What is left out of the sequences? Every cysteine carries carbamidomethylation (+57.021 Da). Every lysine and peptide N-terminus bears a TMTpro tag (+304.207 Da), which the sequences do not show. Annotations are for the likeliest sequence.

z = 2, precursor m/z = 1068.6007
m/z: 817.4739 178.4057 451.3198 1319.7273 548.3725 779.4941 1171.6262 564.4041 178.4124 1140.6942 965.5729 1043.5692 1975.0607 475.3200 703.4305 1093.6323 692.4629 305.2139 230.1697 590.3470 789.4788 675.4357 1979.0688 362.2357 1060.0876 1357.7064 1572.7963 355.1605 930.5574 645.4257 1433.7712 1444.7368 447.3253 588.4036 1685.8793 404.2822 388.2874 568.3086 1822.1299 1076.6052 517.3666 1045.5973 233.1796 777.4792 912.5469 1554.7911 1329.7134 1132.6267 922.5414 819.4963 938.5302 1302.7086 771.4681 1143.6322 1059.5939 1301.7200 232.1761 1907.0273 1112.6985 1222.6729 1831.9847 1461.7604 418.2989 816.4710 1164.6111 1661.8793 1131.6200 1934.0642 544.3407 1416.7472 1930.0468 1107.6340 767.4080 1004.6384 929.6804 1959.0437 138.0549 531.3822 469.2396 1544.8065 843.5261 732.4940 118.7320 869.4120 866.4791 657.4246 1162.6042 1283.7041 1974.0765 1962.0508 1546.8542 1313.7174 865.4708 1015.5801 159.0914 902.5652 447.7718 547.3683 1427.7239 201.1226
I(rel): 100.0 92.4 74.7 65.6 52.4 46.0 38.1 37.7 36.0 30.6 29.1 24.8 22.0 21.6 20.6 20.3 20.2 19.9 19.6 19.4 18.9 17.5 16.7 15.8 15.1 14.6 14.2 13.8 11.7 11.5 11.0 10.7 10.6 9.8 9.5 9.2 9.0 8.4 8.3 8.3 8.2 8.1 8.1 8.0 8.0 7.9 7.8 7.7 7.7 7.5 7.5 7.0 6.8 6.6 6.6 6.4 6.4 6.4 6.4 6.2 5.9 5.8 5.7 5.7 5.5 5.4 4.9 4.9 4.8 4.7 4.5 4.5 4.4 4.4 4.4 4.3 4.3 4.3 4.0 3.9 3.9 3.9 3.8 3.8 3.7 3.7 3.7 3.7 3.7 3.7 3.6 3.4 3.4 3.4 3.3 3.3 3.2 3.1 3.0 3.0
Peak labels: 159.0914: imm. W | 305.2139: whole tag | 355.1605: PEQ internal | 362.2357: b1 | 447.3253: a2 | 451.3198: y1 | 475.3200: b2 | 564.4041: y2 | 590.3470: b3 | 675.4357: y3-NH3 | 692.4629: y3 | 703.4305: b4 | 779.4941: y4 | 789.4788: a5 | 817.4739: b5 | 965.5729: y5 | 1015.5801: a7 | 1043.5692: b7 | 1059.5939: parent-H2O++ | 1060.0876: parent-NH3++ | 1076.6052: y6-NH3 | 1093.6323: y6 | 1143.6322: a8 | 1171.6262: b8 | 1222.6729: y7 | 1301.7200: y8-H2O | 1302.7086: y8-NH3 | 1319.7273: y8 | 1329.7134: a9 | 1357.7064: b9 | 1416.7472: y9-NH3 | 1427.7239: b10-NH3 | 1433.7712: y9 | 1444.7368: b10 | 1544.8065: a11 | 1546.8542: y10 | 1554.7911: b11-H2O | 1572.7963: b11 | 1661.8793: y11 | 1685.8793: b12
Top candidate: GIS(fo)LNPEQWSQLK
Match confidence: high
Mods: formylation on S3
Elemental formula: C84[13C]14H156N20[15N]4O28
Intensity explained: 57%
Bonds covered: 12 of 12
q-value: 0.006
Species: Homo sapiens
Measured neutral mass: 2135.187 Da
Stretches of unproven order: none

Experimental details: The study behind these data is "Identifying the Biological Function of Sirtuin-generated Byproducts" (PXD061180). In terms of species, the sample is from Homo sapiens. Proteolytic enzyme: trypsin. Run on Orbitrap Fusion Lumos, fragmented with HCD.